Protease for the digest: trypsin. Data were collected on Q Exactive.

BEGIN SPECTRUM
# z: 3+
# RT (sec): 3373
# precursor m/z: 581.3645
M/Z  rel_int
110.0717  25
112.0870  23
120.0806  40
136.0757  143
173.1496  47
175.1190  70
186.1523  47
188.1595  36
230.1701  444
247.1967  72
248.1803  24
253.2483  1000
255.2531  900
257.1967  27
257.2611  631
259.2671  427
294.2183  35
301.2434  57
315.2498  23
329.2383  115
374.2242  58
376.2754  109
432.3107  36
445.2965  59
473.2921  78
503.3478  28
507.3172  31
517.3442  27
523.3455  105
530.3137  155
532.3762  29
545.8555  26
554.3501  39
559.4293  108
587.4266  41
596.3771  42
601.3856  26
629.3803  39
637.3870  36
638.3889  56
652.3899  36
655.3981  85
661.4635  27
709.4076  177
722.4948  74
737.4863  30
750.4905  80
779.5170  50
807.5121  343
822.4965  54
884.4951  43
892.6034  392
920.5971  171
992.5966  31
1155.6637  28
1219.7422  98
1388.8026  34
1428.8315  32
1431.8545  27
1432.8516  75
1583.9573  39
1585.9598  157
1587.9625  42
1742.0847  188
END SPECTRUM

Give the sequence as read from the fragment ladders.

Precursor: m/z 581.3645; charge: 3+; neutral mass: 1741.072 Da.

y-ion ladder, read starting at the C-terminus, from H2O plus a proton (19.018):
y1 376.2754: +357.2576 = K(+229.16)
y2 523.3455: +147.0701 = F
y3 652.3899: +129.0444 = E
y4 709.4076: +57.0177 = G
y5 822.4965: +113.0889 = L/I
y7 992.5966: +170.1001 = a gap consistent with A + V, or G + L/I
y8 1155.6637: +163.0671 = Y
Difference between MH+ and the last y ion: 586.42 = K(+229.16) with the terminal +229.16

b series, read from the N-terminus, starting from a proton (1.007):
b1 587.4266: +586.4193 = K(+229.16) with the terminal +229.16
b2 750.4905: +163.0639 = Y
b3 807.5121: +57.0216 = G
b4 920.5971: +113.0850 = L/I
b ion 1219.7422: +299.1451 = a gap consistent with L/I + W
Subtract the last b ion from the whole peptide (MH+, less water): 504.33 = a gap consistent with F + K(+229.16)

Record: peptide (tmt)-K(tmt)YGLIGEFK(tmt), matched; mass 1741.075 Da, calculated. Caveat: nothing in these steps tells L from I.

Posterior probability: 0.99
Explained peaks: 376.2754 y1 +K(tmt); 523.3455 y2 +F; 652.3899 y3 +E; 709.4076 y4 +G; 822.4965 y5 +I; 992.5966 y7 +GL; 1155.6637 y8 +Y; 587.4266 b1 +(tmt)-K(tmt); 294.2183 b1^2+; 750.4905 b2 +Y; 807.5121 b3 +G; 920.5971 b4 +L; 517.3442 b5^2+ +I; 545.8555 b6^2+ +G; 1219.7422 b7 +E; 559.4293 a1; 722.4948 a2; 779.5170 a3; 892.6034 a4; 1742.0847 p; 120.0806 F immonium; 136.0757 Y immonium; 230.1701 whole tag